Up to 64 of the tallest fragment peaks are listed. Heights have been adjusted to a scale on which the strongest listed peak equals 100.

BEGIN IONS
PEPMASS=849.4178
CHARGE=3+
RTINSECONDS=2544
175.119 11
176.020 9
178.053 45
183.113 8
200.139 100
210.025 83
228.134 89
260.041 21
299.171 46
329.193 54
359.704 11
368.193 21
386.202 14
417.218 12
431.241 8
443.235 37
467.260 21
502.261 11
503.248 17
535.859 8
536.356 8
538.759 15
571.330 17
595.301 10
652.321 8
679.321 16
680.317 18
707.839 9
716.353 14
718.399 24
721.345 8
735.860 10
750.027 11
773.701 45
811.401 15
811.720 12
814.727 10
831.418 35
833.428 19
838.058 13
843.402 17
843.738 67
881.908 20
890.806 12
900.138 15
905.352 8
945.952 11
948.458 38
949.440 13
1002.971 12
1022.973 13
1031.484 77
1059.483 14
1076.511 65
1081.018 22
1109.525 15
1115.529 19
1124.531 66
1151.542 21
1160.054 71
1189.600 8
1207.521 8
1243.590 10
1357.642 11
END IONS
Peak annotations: y1 175.119, a2 200.139, b2 228.134, b3 299.171, y3 329.193, y6^2 359.704, b4-H2O 368.193, b4 386.202, y7^2 417.218, y4 443.235, b5-H2O 467.260, y9^2 538.759, y5 571.330, y10^2 595.301, y11^2 652.321, b13^2 679.321, y12-NH3^2 707.839, y12^2 716.353, y6 718.399, b14^2 735.860, y20^3 750.027, y21^3 773.701, y22^3 811.401, y7 833.428, p-H2O^3 843.402, p-NH3^3 843.738, y15^2 881.908, y16^2 945.952, y8 948.458, y17^2 1002.971, y18-NH3^2 1022.973, y18^2 1031.484, y9-NH3 1059.483, y9 1076.511, y19^2 1081.018, b20^2 1109.525, b11 1115.529, y20^2 1124.531, y21-NH3^2 1151.542, y21^2 1160.054, y10 1189.600, b12 1243.590, b13 1357.642
Top candidate: NLASVGNKSEDQNIQDDFKNPGR
Match confidence: fairly confident
Theoretical neutral mass: 2545.2157 Da; Mass error: +6.2 ppm; Share of listed intensity explained: 76%; Cleavages seen: 19 of 22; Protein match: Zinc finger protein 670 (ZNF670, Q9BS34); Species: Homo sapiens

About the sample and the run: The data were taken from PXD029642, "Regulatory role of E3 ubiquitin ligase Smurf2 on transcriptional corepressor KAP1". Taxonomy: Homo sapiens. Sample details: strain: HEK293T; material: cells; genotype: FLAG-KAP1 overexpression. Digestion was done with trypsin. Peptides were fragmented with HCD and the spectra were recorded on Q Exactive.